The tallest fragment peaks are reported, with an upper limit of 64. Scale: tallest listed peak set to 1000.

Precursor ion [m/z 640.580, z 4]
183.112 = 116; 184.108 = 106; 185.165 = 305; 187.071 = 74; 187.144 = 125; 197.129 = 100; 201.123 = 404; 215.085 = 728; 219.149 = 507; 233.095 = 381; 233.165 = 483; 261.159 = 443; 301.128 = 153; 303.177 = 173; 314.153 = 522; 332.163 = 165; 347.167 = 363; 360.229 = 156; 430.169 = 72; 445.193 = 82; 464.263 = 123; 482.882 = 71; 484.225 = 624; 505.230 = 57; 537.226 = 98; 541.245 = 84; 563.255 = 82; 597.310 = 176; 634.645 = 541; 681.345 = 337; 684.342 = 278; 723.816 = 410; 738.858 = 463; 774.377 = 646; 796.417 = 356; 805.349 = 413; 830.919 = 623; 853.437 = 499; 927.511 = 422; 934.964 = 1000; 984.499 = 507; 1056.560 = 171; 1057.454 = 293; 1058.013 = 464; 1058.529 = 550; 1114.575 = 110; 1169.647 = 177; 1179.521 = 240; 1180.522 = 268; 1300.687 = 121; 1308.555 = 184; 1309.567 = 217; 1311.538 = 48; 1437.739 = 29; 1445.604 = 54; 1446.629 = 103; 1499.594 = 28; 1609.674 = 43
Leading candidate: MTVLFVYNGPHMLEPNRWNLK
Match confidence: near certain, 99%
PTMs: none | Formula: C118H179N31O29S2 | Explained intensity: 33% | Backbone bonds with an ion: 11 of 20 | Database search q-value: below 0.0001 | Taxon: Mus musculus | Residues whose order the peaks leave open: M1-T2, L4-F5, G9-P10, P15-K21
Assigned peaks: 927.511 y7; 464.263 y7 2+; 1056.560 y8 +E; 1169.647 y9 +L; 1300.687 y10 +M; 1437.739 y11 +H; 796.417 y13 2+ +GP; 853.437 y14 2+ +N; 934.964 y15 2+ +Y; 984.499 y16 2+ +V; 1114.575 y18 2+ +LF; 233.095 b2 +MT; 332.163 b3 +V; 215.085 b2-H2O; 314.153 b3-H2O; 360.229 int VLF

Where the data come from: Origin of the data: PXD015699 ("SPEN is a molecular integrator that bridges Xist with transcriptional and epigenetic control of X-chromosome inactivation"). The sample was sourced from Mus musculus. Conditions of this sample: material: nuclear extract; extract: GFP-trap immunoprecipitate. Protease for the digest: trypsin. For these measurements the instrument was Q Exactive HF-X and fragmentation was done by HCD.